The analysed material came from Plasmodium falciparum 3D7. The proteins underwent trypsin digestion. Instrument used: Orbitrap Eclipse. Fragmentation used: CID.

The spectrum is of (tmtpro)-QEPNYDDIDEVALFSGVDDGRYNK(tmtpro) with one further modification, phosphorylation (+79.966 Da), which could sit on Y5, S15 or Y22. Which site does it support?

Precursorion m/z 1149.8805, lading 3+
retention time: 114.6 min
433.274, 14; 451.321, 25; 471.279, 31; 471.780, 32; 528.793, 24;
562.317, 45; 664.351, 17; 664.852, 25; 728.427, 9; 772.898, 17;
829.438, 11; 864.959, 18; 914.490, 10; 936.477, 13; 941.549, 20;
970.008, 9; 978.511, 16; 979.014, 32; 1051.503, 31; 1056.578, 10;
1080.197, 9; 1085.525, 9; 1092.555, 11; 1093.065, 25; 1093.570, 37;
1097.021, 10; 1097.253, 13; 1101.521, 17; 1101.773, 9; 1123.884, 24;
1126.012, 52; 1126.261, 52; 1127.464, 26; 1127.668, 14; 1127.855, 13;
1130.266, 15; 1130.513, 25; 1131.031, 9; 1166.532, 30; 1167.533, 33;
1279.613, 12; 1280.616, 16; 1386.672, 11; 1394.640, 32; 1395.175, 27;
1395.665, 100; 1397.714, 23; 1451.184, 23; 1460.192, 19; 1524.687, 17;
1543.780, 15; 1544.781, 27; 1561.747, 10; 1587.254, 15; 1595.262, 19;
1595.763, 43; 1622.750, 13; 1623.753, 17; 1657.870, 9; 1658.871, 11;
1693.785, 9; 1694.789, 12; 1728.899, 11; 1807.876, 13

The site is S15: (tmtpro)-QEPNYDDIDEVALFS(ph)GVDDGRYNK(tmtpro). Modification at S15 explains y5++ at 471.279, y6++ at 528.793 and y5 at 941.549; modification at Y22 does not. With the modification on S15 there is a fit to b6 at 1051.503, b7 at 1166.532 and b9 at 1394.640; with it on Y5 there is not.

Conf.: 0.99
Assignments:
y1: 451.321
y3: 728.427
y5: 941.549
y5++: 471.279
y6: 1056.578
y6++: 528.793
y9++: 664.351
b1: 433.274
b2: 562.317
b5: 936.477
b6: 1051.503
b7: 1166.532
b8: 1279.613
b9: 1394.640
b11: 1622.750
b12: 1693.785
y11-H3PO4: 1543.780
y11-H2O: 1623.753
y13-H2O: 1807.876
y15-H3PO4++: 978.511
y5++ isotope: 471.780
y9++ isotope: 664.852
y15-H3PO4++ isotope: 979.014
b7 isotope: 1167.533
b8 isotope: 1280.616
y11-H3PO4 isotope: 1544.781
b12 isotope: 1694.789